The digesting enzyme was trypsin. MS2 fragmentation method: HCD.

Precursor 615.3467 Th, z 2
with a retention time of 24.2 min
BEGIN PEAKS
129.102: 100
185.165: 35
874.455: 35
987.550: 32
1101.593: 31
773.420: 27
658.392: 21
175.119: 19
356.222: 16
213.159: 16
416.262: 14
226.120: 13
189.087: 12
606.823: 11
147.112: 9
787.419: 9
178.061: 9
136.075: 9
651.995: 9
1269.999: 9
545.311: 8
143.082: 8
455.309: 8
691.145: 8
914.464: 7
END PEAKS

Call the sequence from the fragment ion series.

The uncharged mass of the precursor at m/z 615.3467 (2+) is 1228.679 Da.

Take water plus a proton (19.018) as the start and read the y series from the C-terminus:
y1 175.119: +156.101 = R
y3 416.262: +241.143 = tentatively L/I + Q, order unknown
y4 545.311: +129.049 = E
y5 658.392: +113.081 = L/I
y6 773.420: +115.028 = D
y7 874.455: +101.035 = T
y8 987.550: +113.095 = L/I
y9 1101.593: +114.043 = N
Taking the last y ion from MH+ leaves 128.09 = K

Partial sequence: KNLTDLE[241.143 Da]R. Leu and Ile weigh the same, so both are written L.

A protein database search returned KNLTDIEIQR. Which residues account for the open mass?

241.143 Da is IQ, whose residues add up to 241.143.
Its calculated mass is 1228.678 Da, and the precursor gives 1228.679.

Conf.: 99%
Ion assignments: 175.119: y1, 226.120: b2-NH3, 416.262: y3, 545.311: y4, 606.823: prec-NH3 2+, 658.392: y5, 773.420: y6, 874.455: y7, 987.550: y8, 1101.593: y9